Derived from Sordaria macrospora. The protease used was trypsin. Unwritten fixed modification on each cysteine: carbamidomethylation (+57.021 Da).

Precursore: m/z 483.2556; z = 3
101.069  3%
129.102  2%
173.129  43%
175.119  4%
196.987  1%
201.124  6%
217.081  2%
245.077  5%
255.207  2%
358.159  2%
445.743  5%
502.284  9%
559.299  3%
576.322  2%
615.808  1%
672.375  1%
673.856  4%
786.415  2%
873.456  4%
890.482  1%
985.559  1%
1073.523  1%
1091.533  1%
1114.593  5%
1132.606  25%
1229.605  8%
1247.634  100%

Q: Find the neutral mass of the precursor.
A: Neutral mass = 3 × (m/z − 1.00728) = 1446.745 Da.

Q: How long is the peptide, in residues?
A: 13 residues in total.

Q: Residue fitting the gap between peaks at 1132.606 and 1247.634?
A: Observed difference: 115.028. Matching residue: aspartate (D). Residue mass: 115.027.

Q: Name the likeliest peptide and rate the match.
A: TVDELSNLSASRR (99%)

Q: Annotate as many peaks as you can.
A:
175.119,y1 +R
576.322,y5
890.482,y8 +SNL
445.743,y8++
502.284,y9++ +L
1132.606,y10 +E
1247.634,y11 +D
673.856,y12++ +V
201.124,b2 +TV
559.299,y5-NH3
672.375,y6-NH3
786.415,y7-NH3
873.456,y8-NH3
985.559,y9-H2O
1114.593,y10-H2O
615.808,y11-NH3++
173.129,a2
217.081,internal-DE-CO
245.077,internal-DE
358.159,internal-DEL

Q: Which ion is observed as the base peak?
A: The peak at m/z 1247.634 is assigned to y11, which represents the last 11 residues (DELSNLSASRR), charge 1+.

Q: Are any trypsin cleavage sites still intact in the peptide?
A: Total missed: 1 (after R12).

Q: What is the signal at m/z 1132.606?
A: The ion y10 accounts for m/z 1132.606: the last 10 residues (ELSNLSASRR), charge 1+.

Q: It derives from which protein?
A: Reticulon-like protein (SMACR_00989, A0A8S8ZN34), residues 61 to 73.